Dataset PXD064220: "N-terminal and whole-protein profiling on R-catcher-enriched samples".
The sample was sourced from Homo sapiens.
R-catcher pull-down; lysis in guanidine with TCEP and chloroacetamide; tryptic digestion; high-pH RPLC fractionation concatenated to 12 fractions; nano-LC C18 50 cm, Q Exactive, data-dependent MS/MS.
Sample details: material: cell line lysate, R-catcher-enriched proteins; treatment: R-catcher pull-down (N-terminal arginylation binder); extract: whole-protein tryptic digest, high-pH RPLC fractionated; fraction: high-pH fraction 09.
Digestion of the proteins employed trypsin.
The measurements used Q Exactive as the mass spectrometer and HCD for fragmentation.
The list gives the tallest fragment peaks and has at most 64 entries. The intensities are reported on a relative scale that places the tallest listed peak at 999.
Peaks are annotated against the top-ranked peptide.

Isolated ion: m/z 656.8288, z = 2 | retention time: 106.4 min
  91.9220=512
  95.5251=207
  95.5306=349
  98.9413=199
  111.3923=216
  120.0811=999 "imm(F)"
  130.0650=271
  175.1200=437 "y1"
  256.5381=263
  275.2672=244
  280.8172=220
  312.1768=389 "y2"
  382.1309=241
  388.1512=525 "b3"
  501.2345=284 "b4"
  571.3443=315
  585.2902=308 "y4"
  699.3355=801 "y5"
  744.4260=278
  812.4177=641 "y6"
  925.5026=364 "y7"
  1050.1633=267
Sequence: (pyro)-QEFLLNC(cam)LHR (99%)
Modifications: cyclisation to pyroglutamate on the N-terminus and carbamidomethylation on C7 | Formula: C58H89N17O16S | Calculated mass: 1311.6394 Da | Share of listed intensity explained: 57% | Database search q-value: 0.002 | Protein match: RalA-binding protein 1 (RALBP1, Q15311) | Protein positions: 405-414 | Protein's organism: Homo sapiens | Neutral mass: 1311.643 Da | Residues the ladder does not order: Q1-F3, C7-L8